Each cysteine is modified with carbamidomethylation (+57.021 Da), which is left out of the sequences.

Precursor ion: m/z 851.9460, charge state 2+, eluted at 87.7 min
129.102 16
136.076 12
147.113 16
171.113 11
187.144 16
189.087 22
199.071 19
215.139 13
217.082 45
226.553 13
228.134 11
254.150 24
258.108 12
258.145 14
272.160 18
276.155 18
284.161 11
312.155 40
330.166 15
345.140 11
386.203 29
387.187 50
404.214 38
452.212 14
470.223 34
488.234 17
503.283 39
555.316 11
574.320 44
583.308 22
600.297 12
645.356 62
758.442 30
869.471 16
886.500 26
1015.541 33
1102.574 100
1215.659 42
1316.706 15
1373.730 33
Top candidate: DTLGTLSEQIAAVQEK 99%
Modifications: none
Chemical formula: C72H123N19O28
Monoisotopic mass: 1701.8785 Da
Mass error: -0.6 ppm
Matched intensity: 93%
Cleavages seen: 14 of 15
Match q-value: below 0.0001
From protein: Uncharacterized protein (Ferpe_1916, H9UEM2)
Taxon: Fervidobacterium pennivorans
Residues the ladder does not order: D1-T2
Assignments: 1102.57 y10 | 645.36 y6 | 387.19 b4 | 217.08 b2 | 574.32 y5 | 1215.66 y11 | 312.16 b3-H2O | 503.28 y4 | 404.21 y3 | 470.22 b5-H2O | 1015.54 y9 | 1373.73 y13 | 758.44 y7 | 386.20 y3-H2O | 886.50 y8 | 254.15 int TLG-H2O | 583.31 b6-H2O | 189.09 a2 | 199.07 b2-H2O | 276.16 y2 | 272.16 int TLG | 488.23 b5 | 187.14 int TL-CO | 129.10 y1-H2O | 147.11 y1 | 869.47 y8-NH3 | 1316.71 y12 | 330.17 b3 | 258.15 y2-H2O | 215.14 int TL | 258.11 int EQ | 345.14 int SEQ | 171.11 int LG | 228.13 int VQ

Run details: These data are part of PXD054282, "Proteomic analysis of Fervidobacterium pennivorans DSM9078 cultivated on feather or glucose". Organism(s): Fervidobacterium pennivorans DSM 9078. Experimental condition: strain: DSM 9078; genome: CP003260. Digestion was done with trypsin. Measured on Orbitrap Exploris 480.